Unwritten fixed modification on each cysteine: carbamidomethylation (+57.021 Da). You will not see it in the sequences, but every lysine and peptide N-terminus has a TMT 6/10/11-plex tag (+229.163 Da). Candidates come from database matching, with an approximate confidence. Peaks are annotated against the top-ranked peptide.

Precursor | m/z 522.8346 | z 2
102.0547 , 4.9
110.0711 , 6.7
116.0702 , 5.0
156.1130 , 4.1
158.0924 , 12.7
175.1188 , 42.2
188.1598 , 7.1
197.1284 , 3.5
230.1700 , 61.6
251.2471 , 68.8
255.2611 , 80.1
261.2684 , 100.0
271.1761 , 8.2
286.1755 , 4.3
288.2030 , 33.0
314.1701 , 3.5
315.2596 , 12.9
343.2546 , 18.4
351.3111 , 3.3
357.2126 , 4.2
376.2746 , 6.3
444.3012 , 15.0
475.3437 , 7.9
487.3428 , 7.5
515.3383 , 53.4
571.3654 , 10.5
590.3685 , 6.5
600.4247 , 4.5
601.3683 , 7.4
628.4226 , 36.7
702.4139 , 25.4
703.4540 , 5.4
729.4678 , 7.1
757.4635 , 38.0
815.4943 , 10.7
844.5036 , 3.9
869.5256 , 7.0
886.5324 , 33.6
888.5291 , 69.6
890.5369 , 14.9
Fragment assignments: y1 at 175.1188, y2 at 288.2030, y5 at 601.3683, y6 at 702.4139, b1 at 343.2546, b2 at 444.3012, b3 at 515.3383, b4 at 628.4226, b5 at 757.4635, y1-NH3 at 158.0924, y2-NH3 at 271.1761, a1 at 315.2596, a3 at 487.3428, a4 at 600.4247, a5 at 729.4678, internal TAI at 286.1755, internal AIE at 314.1701, imm(E) at 102.0547, cleaved tag at 230.1700
Suggested sequence: ITAIELR - high
PTMs: only the fixed ones; Molecular formula: C44[13C]4H86N11[15N]O13; Calculated mass: 1043.6542 Da; Matched intensity: 46%; Organism: Mytilus galloprovincialis; Residues whose order the peaks leave open: none

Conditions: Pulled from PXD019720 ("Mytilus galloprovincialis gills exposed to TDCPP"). The sample material stems from Mytilus galloprovincialis. Recorded for this sample: run type: fraction series; material: gills; mixed conditions: control, solvent control (acetone) and TDCPP 10 µg/L at 7 and 28 days; extract: high pH reversed-phase peptide fraction; fraction: fraction 5. Proteins were proteolysed with trypsin. Mass spectrometer: LTQ Orbitrap Elite.